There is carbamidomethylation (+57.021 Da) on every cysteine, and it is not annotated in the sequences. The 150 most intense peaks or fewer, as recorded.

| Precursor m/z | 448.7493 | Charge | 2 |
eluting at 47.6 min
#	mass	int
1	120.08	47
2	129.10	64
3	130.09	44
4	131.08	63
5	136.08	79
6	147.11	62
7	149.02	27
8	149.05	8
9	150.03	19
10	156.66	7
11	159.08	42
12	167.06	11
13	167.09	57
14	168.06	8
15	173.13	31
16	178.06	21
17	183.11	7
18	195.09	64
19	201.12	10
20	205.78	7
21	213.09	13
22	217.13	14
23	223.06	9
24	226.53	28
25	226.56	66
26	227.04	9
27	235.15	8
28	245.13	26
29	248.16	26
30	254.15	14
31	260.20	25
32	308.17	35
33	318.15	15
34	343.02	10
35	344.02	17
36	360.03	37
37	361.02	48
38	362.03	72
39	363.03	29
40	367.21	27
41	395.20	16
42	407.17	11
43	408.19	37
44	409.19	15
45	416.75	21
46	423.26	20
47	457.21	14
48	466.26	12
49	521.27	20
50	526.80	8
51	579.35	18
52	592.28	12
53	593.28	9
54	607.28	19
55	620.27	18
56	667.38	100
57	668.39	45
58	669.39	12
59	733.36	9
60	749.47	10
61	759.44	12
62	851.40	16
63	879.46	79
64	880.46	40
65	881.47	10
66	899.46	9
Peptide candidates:
1. M(ox)GLIAFTK: 0.90
Chemical formula: C41H69N9O11S; Monoisotopic mass: 895.4837 Da; Error: +0.4 ppm; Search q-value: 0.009; Residues whose order the peaks leave open: M1-L3, A5-F6
Peak identities:
y1-H2O 129.10
y1 147.11
imm(F) 120.08
y1-NH3 130.09
y2 248.16
y5 579.35
b3 318.15
b3-CH4SO 254.15
y4 466.26

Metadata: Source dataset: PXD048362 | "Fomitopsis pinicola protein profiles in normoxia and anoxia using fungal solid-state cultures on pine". Sample source (organism): Fomitopsis pinicola. The proteins underwent trypsin digestion. Measured on Orbitrap Exploris 480.